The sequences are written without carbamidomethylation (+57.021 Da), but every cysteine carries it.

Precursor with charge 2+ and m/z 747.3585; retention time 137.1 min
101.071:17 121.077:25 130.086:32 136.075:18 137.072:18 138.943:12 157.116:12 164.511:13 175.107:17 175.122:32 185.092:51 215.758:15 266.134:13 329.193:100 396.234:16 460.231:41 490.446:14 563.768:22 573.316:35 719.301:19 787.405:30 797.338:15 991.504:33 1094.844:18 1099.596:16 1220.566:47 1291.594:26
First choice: TTAGGDGFDVIMPGR
Confidence: almost certain
Theoretical neutral mass: 1492.6980 Da | Mass error: +3.0 ppm | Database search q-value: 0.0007 | Protein match: CBM20 domain-containing protein (LOC112295256, A0A2K1J155) | Species: Physcomitrium patens | Measured neutral mass: 1492.702 Da | Residues the ladder does not order: G4-D6, G7-F8, D9-V10, P13-G14
Labelled peaks:
329.19,y3
185.09,b2-H2O
1220.57,y12
460.23,y4
573.32,y5
991.50,y9
175.12,y1
787.41,y7
1291.59,y13
175.11,a2

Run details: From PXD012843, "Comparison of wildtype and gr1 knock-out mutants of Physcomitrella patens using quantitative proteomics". The sample material stems from Physcomitrium patens. Protein digestion was performed with trypsin. Note that the data were acquired on Q Exactive with HCD fragmentation.